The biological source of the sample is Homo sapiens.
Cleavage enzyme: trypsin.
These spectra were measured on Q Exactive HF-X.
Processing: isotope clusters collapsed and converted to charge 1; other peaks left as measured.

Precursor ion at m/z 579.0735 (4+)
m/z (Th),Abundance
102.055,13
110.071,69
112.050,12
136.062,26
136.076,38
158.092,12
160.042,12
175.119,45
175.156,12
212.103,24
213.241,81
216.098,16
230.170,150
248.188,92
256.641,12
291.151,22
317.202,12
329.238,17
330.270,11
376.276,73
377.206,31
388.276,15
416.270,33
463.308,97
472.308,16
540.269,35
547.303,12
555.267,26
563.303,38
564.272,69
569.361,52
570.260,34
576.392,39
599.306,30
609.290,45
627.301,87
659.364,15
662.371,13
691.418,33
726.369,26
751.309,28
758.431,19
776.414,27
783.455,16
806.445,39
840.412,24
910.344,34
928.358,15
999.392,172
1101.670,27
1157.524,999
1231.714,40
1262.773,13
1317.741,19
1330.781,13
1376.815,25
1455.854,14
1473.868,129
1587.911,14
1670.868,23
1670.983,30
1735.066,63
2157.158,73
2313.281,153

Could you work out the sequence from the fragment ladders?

Precursor neutral mass is 2312.265 Da (m/z 579.0735, charge state 4+).

Start at 19.018 (water plus a proton) and follow the y series from the C-terminus:
y1 376.276: +357.258 = K(+229.16)
y2 463.308: +87.032 = S
y3 576.392: +113.084 = L/I
y4 691.418: +115.026 = D
y5 806.445: +115.027 = D
y7 1262.773: +456.328 = a gap, perhaps K(+229.16) + V
y8 1376.815: +114.042 = N
y9 1473.868: +97.053 = P
y10 1587.911: +114.043 = N
How far from the last y ion to MH+? 725.36 = a stretch that the mass alone does not identify

b ladder from the N-terminus, baseline proton = 1.007:
b1 377.206: +376.199 = M(+15.99) with the terminal +229.16
b2 540.269: +163.063 = Y
b3 627.301: +87.032 = S
b4 726.369: +99.068 = V
b5 840.412: +114.043 = N

What the steps support is (tmt)-M(ox)YSVNPN[456.328 Da]DDLSK(tmt); they leave the rest open. L stands for leucine or isoleucine, which have the same mass.

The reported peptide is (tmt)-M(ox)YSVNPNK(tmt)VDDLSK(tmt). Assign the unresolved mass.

456.328 = K(tmt)V (calculated 456.326)
The peptide's calculated mass is 2312.265 Da.

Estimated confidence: 99%
Fragment annotation:
136.076: immonium Y
230.170: cleaved tag
376.276: y(1)
377.206: b(1)
463.308: y(2)
540.269: b(2)
563.303: b(3)-CH4SO
569.361: internal PNK(tmt)
576.392: y(3)
599.306: a(3)
609.290: b(3)-H2O
627.301: b(3)
662.371: b(4)-CH4SO
691.418: y(4)
726.369: b(4)
776.414: b(5)-CH4SO
783.455: internal PNK(tmt)VD
806.445: y(5)
840.412: b(5)
1262.773: y(7)
1376.815: y(8)
1455.854: y(9)-H2O
1473.868: y(9)
1587.911: y(10)
2313.281: prec